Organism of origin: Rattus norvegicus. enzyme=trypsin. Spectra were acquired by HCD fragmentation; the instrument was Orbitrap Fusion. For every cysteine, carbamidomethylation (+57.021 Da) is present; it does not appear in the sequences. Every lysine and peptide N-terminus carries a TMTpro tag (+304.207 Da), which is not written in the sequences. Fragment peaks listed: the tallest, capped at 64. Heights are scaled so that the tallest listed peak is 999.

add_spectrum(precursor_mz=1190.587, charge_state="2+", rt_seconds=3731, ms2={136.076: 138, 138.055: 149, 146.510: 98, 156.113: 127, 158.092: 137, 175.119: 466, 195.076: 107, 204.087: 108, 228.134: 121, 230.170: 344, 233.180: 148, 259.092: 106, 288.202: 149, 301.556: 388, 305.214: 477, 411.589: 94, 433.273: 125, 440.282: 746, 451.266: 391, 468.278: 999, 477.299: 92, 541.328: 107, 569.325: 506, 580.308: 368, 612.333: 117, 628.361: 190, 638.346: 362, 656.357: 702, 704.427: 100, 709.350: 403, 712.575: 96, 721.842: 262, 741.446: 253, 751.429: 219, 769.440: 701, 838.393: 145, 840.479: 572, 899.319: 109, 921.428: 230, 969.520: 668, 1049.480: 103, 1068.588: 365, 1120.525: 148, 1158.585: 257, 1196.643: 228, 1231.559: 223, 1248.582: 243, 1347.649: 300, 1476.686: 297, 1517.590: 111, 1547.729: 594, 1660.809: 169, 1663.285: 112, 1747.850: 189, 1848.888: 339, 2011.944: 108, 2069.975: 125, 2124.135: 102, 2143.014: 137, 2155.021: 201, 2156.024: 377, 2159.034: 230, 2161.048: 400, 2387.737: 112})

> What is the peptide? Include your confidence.
YTSIAEVQAQM(+15.99)EEEYLR (99%)

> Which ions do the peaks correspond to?
- Y immonium, 136.076
- y1-17, 158.092
- y1, 175.119
- internal VQ, 228.134
- internal EE, 259.092
- y2, 288.202
- intact tag, 305.214
- a1, 440.282
- y3, 451.266
- b1, 468.278
- a2, 541.328
- b2, 569.325
- y4, 580.308
- a3, 628.361
- b3-18, 638.346
- b3, 656.357
- y5, 709.350
- a4, 741.446
- b4-18, 751.429
- b4, 769.440
- y6, 838.393
- b5, 840.479
- y7-64, 921.428
- b6, 969.520
- b7, 1068.588
- y9-64, 1120.525
- precursor-64(2+), 1158.585
- b8, 1196.643
- y10-64, 1248.582
- y11-64, 1347.649
- y12-64, 1476.686
- y13-64, 1547.729
- y14-64, 1660.809
- y15-64, 1747.850
- y16-64, 1848.888

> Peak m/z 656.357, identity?
The peak at m/z 656.357 is the ion b3, which here means the first 3 residues (YTS), charge 1+.

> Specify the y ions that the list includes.
y1, y2, y3, y4, y5 and y6.